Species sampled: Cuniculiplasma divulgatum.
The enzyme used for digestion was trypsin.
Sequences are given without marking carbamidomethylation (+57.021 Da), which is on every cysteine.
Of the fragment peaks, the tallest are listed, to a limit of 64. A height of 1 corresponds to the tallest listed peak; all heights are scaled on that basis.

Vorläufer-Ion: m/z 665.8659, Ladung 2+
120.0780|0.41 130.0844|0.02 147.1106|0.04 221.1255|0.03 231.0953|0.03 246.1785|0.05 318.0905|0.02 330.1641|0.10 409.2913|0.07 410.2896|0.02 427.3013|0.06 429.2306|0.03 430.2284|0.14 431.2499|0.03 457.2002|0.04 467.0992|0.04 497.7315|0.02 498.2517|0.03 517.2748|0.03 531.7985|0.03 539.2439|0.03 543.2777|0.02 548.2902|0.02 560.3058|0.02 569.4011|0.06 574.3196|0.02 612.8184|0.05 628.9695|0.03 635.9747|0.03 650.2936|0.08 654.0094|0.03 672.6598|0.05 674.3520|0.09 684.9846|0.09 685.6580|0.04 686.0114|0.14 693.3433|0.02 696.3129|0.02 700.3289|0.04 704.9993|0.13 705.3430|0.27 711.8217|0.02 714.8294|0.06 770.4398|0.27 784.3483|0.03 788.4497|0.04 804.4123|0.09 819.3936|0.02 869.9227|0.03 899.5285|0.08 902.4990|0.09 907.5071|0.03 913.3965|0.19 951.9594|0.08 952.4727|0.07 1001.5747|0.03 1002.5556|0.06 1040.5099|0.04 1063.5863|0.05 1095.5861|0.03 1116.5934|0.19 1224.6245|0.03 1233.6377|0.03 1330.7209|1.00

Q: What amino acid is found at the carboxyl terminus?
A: The residue is lysine (K).

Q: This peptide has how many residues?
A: Residue count: 12.

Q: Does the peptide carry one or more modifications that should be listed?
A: No, none to report.

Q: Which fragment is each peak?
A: 147.1106 [y1] | 246.1785 [y2] | 574.3196 [y5] | 788.4497 [y7] | 902.4990 [y8] | 1001.5747 [y9] | 1116.5934 [y10] | 330.1641 [b3] | 429.2306 [b4] | 543.2777 [b5] | 130.0844 [y1-NH3] | 770.4398 [y7-H2O] | 1330.7209 [parent]

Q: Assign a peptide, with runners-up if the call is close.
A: TLDVNLTAEQVK - confident, 99%

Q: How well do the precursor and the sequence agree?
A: Against the calculated m/z of 665.8643, the error is +2.4 ppm.

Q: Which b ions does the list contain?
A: b3, b4 and b5.

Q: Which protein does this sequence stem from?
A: Aldo/keto reductase family oxidoreductase (CPM_1122, A0A1N5UW25), residues 297 to 308.